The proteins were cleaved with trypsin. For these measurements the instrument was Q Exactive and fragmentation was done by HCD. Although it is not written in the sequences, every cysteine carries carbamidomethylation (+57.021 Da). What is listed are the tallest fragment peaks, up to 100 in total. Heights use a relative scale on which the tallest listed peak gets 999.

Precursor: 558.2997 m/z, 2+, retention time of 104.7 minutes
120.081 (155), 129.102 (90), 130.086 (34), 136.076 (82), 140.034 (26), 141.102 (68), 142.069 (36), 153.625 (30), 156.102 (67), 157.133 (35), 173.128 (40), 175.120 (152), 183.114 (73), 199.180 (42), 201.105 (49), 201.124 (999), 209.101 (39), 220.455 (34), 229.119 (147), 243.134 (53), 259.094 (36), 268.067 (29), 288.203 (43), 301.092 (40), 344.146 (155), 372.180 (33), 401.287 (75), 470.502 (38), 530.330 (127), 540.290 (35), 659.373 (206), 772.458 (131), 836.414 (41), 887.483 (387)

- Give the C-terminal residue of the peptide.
  It is arginine (R).

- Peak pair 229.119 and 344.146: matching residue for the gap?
  Measured gap 115.027 versus residue mass 115.027: a match to aspartate (D).

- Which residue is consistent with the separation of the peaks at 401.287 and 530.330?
  That is a gap of 129.043, so it matches glutamate (E) (residue mass 129.043).

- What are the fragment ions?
  175.12 = y1 +R; 288.20 = y2 +I; 401.29 = y3 +L; 530.33 = y4 +E; 659.37 = y5 +E; 772.46 = y6 +I; 887.48 = y7 +D; 229.12 = b2 +DI; 344.15 = b3 +D; 201.12 = a2; 243.13 = internal IE; 259.09 = internal EE; 372.18 = internal IEE

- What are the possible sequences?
  DIDIEELIR
How sure: almost certain

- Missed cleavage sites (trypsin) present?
  It has none.

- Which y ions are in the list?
  y1, y2, y3, y4, y5, y6 and y7.

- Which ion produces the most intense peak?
  Ion a2 is the peak at m/z 201.124: the first 2 residues (DI), charge 1+, minus CO.

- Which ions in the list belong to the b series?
  b2 and b3.